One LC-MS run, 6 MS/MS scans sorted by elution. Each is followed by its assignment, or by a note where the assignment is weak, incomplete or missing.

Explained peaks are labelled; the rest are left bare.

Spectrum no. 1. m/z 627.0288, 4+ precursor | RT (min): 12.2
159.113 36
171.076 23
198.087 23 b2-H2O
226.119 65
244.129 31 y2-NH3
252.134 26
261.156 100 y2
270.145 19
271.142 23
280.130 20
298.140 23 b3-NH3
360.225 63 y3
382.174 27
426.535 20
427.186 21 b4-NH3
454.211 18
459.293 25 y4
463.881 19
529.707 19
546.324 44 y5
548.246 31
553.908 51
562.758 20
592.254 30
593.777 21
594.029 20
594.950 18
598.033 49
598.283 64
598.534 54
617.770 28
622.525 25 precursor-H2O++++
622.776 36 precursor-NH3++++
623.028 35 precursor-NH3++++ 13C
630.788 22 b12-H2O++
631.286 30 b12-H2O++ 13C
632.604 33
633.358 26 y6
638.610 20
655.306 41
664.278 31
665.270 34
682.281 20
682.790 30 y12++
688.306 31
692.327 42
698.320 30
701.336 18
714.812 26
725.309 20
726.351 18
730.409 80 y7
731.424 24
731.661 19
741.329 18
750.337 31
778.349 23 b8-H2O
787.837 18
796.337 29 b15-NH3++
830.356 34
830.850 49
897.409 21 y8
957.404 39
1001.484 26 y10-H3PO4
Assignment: QSVEASGHHAHHQSDS(+79.97)PSSVVNK
Conf.: moderate
Runners-up: QSVEASGHHAHHQS(+79.97)DSPSSVVNK (very low)

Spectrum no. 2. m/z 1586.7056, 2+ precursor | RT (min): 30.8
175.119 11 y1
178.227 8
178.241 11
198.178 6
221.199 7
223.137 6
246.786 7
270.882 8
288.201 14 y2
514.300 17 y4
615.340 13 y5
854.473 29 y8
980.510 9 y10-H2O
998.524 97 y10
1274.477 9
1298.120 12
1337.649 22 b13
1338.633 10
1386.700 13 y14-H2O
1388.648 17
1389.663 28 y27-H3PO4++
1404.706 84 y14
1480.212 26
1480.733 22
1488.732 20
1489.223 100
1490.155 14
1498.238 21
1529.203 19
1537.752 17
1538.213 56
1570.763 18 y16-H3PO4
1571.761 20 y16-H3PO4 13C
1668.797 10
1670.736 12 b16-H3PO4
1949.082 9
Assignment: AQPSDNAPEKGNKS(+79.97)PS(+79.97)PPPDGSPAATPEIR
Conf.: high

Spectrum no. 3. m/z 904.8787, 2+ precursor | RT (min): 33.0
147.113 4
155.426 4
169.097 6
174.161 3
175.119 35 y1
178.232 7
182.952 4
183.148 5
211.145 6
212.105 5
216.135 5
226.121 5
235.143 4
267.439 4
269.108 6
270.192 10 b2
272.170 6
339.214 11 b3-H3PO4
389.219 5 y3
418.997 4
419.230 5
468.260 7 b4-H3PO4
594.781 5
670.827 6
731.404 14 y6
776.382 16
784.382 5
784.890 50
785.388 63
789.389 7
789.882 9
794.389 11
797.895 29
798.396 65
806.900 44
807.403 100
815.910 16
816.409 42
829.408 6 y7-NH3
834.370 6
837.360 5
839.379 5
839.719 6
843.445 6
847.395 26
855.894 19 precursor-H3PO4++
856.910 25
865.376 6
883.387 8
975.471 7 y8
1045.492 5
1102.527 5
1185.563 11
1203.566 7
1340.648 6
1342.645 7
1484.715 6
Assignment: RIS(+79.97)ETS(+79.97)EDQTLVDR
Conf.: moderate
Runners-up: RIS(+79.97)ET(+79.97)SEDQTLVDR (very low); RISET(+79.97)S(+79.97)EDQTLVDR (very low)

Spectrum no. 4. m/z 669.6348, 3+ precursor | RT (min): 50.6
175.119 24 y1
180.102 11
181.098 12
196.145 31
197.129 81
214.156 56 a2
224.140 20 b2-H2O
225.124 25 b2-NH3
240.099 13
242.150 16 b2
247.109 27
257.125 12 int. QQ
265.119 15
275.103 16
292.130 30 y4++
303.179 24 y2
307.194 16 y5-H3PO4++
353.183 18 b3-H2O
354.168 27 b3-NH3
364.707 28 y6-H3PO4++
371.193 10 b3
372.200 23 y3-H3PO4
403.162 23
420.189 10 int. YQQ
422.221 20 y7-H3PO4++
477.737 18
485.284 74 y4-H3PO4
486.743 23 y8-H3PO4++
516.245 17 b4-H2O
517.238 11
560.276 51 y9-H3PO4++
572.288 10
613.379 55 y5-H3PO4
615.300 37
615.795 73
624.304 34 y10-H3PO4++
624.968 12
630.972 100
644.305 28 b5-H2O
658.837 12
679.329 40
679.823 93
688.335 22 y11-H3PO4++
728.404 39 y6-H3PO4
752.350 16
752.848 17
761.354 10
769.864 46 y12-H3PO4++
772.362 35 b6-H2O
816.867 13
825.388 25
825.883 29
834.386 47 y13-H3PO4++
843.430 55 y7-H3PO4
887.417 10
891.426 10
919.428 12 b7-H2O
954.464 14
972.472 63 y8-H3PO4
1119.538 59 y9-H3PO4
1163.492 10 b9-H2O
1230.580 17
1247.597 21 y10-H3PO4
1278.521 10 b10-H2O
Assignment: QLEYQQFEDDKLS(+79.97)QR
Conf.: very high

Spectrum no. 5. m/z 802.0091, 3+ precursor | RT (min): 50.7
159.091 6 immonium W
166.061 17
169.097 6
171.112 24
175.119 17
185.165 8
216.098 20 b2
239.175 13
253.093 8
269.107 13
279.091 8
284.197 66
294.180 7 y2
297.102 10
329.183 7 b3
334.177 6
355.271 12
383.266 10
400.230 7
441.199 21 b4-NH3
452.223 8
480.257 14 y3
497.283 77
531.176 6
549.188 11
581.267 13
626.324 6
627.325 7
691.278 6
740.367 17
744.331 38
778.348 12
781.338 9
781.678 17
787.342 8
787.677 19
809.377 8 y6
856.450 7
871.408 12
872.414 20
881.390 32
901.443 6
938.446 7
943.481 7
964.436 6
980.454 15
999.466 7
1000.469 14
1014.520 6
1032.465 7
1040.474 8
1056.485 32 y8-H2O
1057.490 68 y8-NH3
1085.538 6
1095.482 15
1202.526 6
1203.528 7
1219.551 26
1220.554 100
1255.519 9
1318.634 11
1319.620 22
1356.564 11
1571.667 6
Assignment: SQLEC(+57.02)HSDQNMHQAEEWFK
Conf.: high
Probable second peptide in the scan: VALVYGQMNEPPGAR, 2+, precursor 801.41. Ions: b2 171.112, y1 175.119, b3 284.197, b4 383.266, y4 400.230, y5 497.283, y6 626.324, y7 740.367, y8 871.408, y9 999.466, y11 1219.551

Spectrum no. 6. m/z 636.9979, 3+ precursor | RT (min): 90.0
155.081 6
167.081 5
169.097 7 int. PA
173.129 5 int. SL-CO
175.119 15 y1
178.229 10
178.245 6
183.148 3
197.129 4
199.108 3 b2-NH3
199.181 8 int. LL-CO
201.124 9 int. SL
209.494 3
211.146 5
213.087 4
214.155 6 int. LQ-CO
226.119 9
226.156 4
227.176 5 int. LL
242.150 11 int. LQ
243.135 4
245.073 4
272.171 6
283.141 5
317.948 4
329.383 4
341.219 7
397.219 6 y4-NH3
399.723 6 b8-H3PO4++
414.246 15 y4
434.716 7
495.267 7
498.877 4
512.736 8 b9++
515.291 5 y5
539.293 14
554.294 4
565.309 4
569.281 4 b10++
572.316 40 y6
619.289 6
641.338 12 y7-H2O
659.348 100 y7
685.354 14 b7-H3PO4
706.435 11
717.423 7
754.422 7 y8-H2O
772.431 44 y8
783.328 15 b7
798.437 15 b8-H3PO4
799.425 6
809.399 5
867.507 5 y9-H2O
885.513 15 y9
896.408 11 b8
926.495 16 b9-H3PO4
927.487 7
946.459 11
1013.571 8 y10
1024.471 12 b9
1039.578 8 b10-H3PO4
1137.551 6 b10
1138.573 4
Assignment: SKS(+79.97)EASLLQLLSGTPAAR
Conf.: low
Runners-up: SKSEAS(+79.97)LLQLLSGTPAAR (very low); S(+79.97)KSEASLLQLLSGTPAAR (very low)

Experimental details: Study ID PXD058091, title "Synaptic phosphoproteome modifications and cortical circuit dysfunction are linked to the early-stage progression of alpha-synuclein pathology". This one is from Mus musculus. Sample conditions: strain: C57; material: sensorimotor cortex homogenate; treatment: alpha-synuclein preformed fibrils; time: 3 months post-injection; extract: phosphopeptide enrichment (PolyMAC). Proteolysis: trypsin. Peptides were fragmented with HCD and the spectra were recorded on Orbitrap Fusion Lumos.